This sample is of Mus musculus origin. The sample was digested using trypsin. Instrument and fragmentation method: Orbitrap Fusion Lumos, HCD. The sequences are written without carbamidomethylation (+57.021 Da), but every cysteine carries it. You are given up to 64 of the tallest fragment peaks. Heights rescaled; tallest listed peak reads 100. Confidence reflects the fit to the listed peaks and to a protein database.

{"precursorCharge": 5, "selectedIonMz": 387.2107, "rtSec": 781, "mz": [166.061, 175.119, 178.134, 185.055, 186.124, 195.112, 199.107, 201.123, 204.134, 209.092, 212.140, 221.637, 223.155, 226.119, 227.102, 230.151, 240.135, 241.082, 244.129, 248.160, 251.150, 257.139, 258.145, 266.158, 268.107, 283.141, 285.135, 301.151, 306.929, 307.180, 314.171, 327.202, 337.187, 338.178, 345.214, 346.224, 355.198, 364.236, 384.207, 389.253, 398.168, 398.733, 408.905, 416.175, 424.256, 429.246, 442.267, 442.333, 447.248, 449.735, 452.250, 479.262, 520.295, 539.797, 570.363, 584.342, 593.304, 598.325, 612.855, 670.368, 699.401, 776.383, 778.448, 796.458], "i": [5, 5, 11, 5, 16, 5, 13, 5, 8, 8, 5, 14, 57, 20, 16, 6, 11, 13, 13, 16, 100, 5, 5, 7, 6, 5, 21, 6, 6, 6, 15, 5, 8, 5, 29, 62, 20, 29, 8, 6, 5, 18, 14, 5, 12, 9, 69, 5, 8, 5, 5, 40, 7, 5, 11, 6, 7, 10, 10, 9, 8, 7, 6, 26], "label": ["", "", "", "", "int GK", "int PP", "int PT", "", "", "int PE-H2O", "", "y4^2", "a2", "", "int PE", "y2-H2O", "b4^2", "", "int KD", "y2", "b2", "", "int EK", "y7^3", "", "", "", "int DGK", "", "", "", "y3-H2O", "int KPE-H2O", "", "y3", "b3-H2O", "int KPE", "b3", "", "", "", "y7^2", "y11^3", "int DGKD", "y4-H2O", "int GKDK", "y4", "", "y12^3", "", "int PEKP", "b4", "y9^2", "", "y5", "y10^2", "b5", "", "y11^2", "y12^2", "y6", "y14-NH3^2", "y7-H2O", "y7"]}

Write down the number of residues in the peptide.
Length: 17 residues.

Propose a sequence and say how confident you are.
HLLDNDGKDKPEKPPTK, probability 99%